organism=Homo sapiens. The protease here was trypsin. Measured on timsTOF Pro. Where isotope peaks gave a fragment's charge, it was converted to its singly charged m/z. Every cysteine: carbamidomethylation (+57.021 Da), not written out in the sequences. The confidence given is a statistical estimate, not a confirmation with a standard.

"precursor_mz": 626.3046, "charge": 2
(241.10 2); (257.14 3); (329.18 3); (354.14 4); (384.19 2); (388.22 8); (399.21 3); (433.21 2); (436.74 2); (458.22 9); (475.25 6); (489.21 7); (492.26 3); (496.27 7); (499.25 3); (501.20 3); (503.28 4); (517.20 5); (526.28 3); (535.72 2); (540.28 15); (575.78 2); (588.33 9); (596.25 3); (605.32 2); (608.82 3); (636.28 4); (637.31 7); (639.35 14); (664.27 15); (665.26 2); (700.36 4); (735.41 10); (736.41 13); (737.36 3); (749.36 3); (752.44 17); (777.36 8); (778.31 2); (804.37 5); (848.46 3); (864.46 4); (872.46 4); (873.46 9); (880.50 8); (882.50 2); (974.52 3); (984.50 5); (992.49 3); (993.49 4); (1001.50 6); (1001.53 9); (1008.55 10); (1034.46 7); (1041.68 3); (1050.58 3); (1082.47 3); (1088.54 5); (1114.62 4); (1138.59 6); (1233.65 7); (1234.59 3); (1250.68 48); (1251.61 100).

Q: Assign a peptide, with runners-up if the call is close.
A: YSEHFLQEAK
Conf.: very strong

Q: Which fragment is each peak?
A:
329.18 y3-H2O
436.74 y7++
458.22 y4-NH3
475.25 y4
492.26 y8-H2O++
517.20 b4
588.33 y5
636.28 a5
664.27 b5
735.41 y6
749.36 a6
777.36 b6
872.46 y7
1001.50 y8
1034.46 b8
1088.54 y9
1251.61 prec

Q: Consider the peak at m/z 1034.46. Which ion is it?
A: m/z 1034.46 is identified as b8, representing the first 8 residues (YSEHFLQE), charge 1+.

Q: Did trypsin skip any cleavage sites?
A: No missed cleavages.

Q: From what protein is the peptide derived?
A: Glycosyltransferase 8 domain-containing protein 2 (GLT8D2, Q9H1C3), residues 301 to 310.